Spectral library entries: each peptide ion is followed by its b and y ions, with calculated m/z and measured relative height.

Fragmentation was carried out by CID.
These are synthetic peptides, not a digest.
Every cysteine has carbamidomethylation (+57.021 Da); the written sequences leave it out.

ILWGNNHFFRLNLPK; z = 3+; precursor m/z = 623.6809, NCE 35
227.18 = 3 (b2)
517.81 = 2 (y8^2)
586.34 = 12 (y9^2)
643.33 = 2 (b10^2)
700.38 = 4 (y11^2)
728.89 = 12 (y12^2)
813.44 = 8 (b13^2)
821.93 = 100 (y13^2)
878.48 = 8 (y14^2)

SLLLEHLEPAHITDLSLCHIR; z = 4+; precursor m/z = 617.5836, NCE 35
201.12 = 4 (b2)
288.20 = 2 (y2)
293.15 = 1 (y4^2)
314.21 = 3 (b3)
349.69 = 2 (y5^2)
393.21 = 2 (y6^2)
425.26 = 6 (y3)
427.29 = 2 (b4)
449.75 = 7 (y7^2)
455.57 = 7 (y11^3)
468.26 = 1 (b8^2)
507.26 = 2 (y8^2)
511.60 = 19 (y13^3)
523.95 = 2 (b14^3)
552.31 = 1 (b10^2)
554.62 = 2 (y14^3)
556.33 = 2 (b5)
557.79 = 6 (y9^2)
561.64 = 2 (b15^3)
585.29 = 11 (y4)
590.65 = 3 (b16^3)
592.31 = 3 (y15^3)
620.84 = 1 (b11^2)
638.00 = 11 (y16^3)
677.38 = 3 (b12^2)
681.69 = 10 (b18^3)
682.86 = 7 (y11^2)
693.39 = 2 (b6)
698.38 = 4 (y5)
718.71 = 29 (y18^3)
727.90 = 2 (b13^2)
756.40 = 100 (y19^3)
765.07 = 2 (b20^3)
766.90 = 11 (y13^2)
785.41 = 16 (y6)
794.10 = 2 (y20^3)
806.48 = 2 (b7)
831.43 = 3 (y14^2)
841.96 = 5 (b15^2)
885.48 = 5 (b16^2)
887.97 = 2 (y15^2)
898.49 = 2 (y7)
935.52 = 6 (b8)
956.50 = 2 (y16^2)
1013.52 = 2 (y8)
1021.02 = 1 (y17^2)
1022.03 = 1 (b18^2)
1103.61 = 2 (b10)
1114.57 = 3 (y9)

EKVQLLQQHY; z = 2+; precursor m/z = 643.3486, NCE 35
258.14 = 8 (b2)
319.14 = 15 (y2)
357.21 = 19 (b3)
447.20 = 10 (y3)
465.25 = 4 (y7^2)
485.27 = 6 (b4)
514.78 = 4 (y8^2)
552.81 = 100 (b9^2)
575.26 = 35 (y4)
578.83 = 15 (y9^2)
598.36 = 8 (b5)
688.34 = 60 (y5)
711.44 = 15 (b6)
801.43 = 50 (y6)
839.50 = 10 (b7)
929.48 = 38 (y7)
967.56 = 12 (b8)
1028.55 = 58 (y8)
1104.62 = 2 (b9)
1156.65 = 4 (y9)

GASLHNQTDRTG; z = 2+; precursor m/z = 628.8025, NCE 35
216.10 = 5 (b3)
333.19 = 26 (y3)
448.22 = 23 (y4)
464.72 = 71 (y8^2)
466.24 = 31 (b5)
521.26 = 26 (y9^2)
540.76 = 47 (b10^2)
549.26 = 28 (y5)
564.77 = 48 (y10^2)
580.28 = 31 (b6)
591.29 = 36 (b11^2)
600.29 = 13 (y11^2)
677.32 = 34 (y6)
708.34 = 12 (b7)
791.36 = 100 (y7)
809.39 = 6 (b8)
924.42 = 26 (b9)
928.42 = 58 (y8)
1041.51 = 6 (y9)
1128.54 = 3 (y10)

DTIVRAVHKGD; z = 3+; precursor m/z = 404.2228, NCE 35
217.08 = 12 (b2)
228.61 = 2 (y4^2)
319.16 = 3 (y3)
328.69 = 1 (b6^2)
330.17 = 2 (b3)
378.22 = 3 (b7^2)
391.72 = 8 (y7^2)
441.25 = 78 (y8^2)
456.22 = 13 (y4)
497.79 = 100 (y9^2)
510.80 = 2 (b9^2)
539.31 = 2 (b10^2)
548.32 = 2 (y10^2)
555.29 = 1 (y5)
626.33 = 1 (y6)
656.37 = 2 (b6)

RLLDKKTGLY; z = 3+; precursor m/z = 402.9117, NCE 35
182.08 = 18 (y1)
270.19 = 2 (b2)
295.17 = 2 (y2)
355.22 = 20 (y6^2)
377.75 = 3 (b6^2)
383.28 = 5 (b3)
412.73 = 1 (y7^2)
428.27 = 2 (b7^2)
453.23 = 3 (y4)
456.78 = 3 (b8^2)
498.30 = 28 (b4)
513.33 = 100 (b9^2)
581.33 = 5 (y5)
626.40 = 3 (b5)
754.49 = 1 (b6)

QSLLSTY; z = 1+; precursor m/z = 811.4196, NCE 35
283.13 = 6 (y2)
329.18 = 43 (b3)
370.16 = 12 (y3)
442.27 = 77 (b4)
483.24 = 34 (y4)
529.30 = 32 (b5)
596.33 = 25 (y5)
630.35 = 100 (b6)
683.36 = 3 (y6)

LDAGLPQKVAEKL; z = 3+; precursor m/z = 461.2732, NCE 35
229.12 = 16 (b2)
260.20 = 2 (y2)
300.16 = 3 (b3)
344.22 = 1 (y6^2)
357.18 = 2 (b4)
389.24 = 2 (y3)
408.25 = 2 (y7^2)
412.24 = 2 (b8^2)
470.26 = 2 (b5)
513.32 = 4 (y9^2)
541.83 = 28 (y10^2)
559.34 = 5 (y5)
561.81 = 3 (b11^2)
577.35 = 100 (y11^2)
625.86 = 7 (b12^2)
634.86 = 34 (y12^2)
687.44 = 2 (y6)

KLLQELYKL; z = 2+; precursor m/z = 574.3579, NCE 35
242.19 = 5 (b2)
260.20 = 16 (y2)
355.27 = 6 (b3)
423.26 = 11 (y3)
483.33 = 4 (b4)
508.81 = 13 (b8^2)
536.34 = 9 (y4)
612.37 = 9 (b5)
665.39 = 8 (y5)
725.46 = 29 (b6)
793.45 = 11 (y6)
888.52 = 100 (b7)
906.53 = 33 (y7)
1016.61 = 10 (b8)
1019.61 = 27 (y8)